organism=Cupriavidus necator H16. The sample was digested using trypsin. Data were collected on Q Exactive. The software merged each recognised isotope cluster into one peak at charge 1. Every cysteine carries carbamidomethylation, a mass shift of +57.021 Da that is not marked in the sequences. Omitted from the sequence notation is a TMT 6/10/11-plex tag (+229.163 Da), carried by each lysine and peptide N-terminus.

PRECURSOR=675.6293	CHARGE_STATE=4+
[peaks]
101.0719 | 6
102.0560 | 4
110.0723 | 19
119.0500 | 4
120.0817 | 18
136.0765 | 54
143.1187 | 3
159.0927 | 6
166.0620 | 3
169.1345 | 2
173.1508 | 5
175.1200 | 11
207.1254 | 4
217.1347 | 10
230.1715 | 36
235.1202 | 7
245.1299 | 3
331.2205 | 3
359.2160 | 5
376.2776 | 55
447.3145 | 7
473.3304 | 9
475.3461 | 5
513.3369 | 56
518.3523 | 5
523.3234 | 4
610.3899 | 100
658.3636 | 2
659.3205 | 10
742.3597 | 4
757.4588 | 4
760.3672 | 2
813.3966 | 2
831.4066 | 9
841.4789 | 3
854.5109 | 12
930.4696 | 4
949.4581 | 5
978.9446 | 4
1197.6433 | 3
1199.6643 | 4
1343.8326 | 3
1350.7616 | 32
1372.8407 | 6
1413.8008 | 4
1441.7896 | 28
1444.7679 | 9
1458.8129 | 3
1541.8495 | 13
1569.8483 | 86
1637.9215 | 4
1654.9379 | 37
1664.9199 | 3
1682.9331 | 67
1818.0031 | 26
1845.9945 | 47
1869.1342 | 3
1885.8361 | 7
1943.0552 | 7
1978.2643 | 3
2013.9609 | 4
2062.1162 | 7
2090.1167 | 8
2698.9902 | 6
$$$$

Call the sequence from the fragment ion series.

The 4+ precursor at m/z 675.6293 corresponds to a neutral mass of 2698.488 Da.

y ions: C-terminus first, starting mass water plus a proton (19.018):
y1 376.2776: +357.2598 = K(+229.16)
y2 513.3369: +137.0593 = H
y3 610.3899: +97.0530 = P
y4 757.4588: +147.0689 = F
y5 854.5109: +97.0521 = P
What is left from the last y ion to MH+: 1844.98 = a stretch of undetermined residues

b series (read from the N-terminus; start 1.007, a proton):
b1 359.2160: +358.2087 = E with the terminal +229.16
b? 659.3205: +300.1045 = perhaps H + Y, or N + W (order unknown)
b? 760.3672: +101.0467 = T
b? 831.4066: +71.0394 = A
b? 930.4696: +99.0630 = V
b? 1199.6643: +269.1947 = perhaps L/I + R (order unknown)
b? 1441.7896: +242.1253 = perhaps E + L/I (order unknown)
b? 1569.8483: +128.0587 = Q
b? 1682.9331: +113.0848 = L/I
b? 1845.9945: +163.0614 = Y
b? 1943.0552: +97.0607 = P
b? 2090.1167: +147.0615 = F
Delta mass, final b ion to full peptide (MH+ minus water): 591.37 = a stretch of undetermined residues

From these steps alone: E<300.1045>TAV<269.1947><242.1253>QLYPFPHK. Any L could be I.

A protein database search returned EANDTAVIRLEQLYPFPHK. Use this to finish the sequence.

The gap of 300.1045 is AND, calculated 300.107.
The gap of 269.1947 is IR, calculated 269.185.
The gap of 242.1253 is LE, calculated 242.127.
Its calculated mass is 2698.485 Da, and the precursor gives 2698.488.

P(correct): 0.99
Labelled peaks: Q immonium = 101.0719 | E immonium = 102.0560 | H immonium = 110.0723 | F immonium = 120.0817 | Y immonium = 136.0765 | int PH-CO = 207.1254 | int PF-CO = 217.1347 | intact tag = 230.1715 | int PH = 235.1202 | int PF = 245.1299 | a1 = 331.2205 | b1 = 359.2160 | y1 = 376.2776 | y2 = 513.3369 | y3 = 610.3899 | b4 = 659.3205 | b5-H2O = 742.3597 | y4 = 757.4588 | b5 = 760.3672 | b6-H2O = 813.3966 | b6 = 831.4066 | y5 = 854.5109 | b7 = 930.4696 | b9 = 1199.6643 | a11 = 1413.8008 | b11 = 1441.7896 | a12 = 1541.8495 | b12 = 1569.8483 | a13 = 1654.9379 | b13-H2O = 1664.9199 | b13 = 1682.9331 | a14 = 1818.0031 | b14 = 1845.9945 | b15 = 1943.0552 | a16 = 2062.1162 | b16 = 2090.1167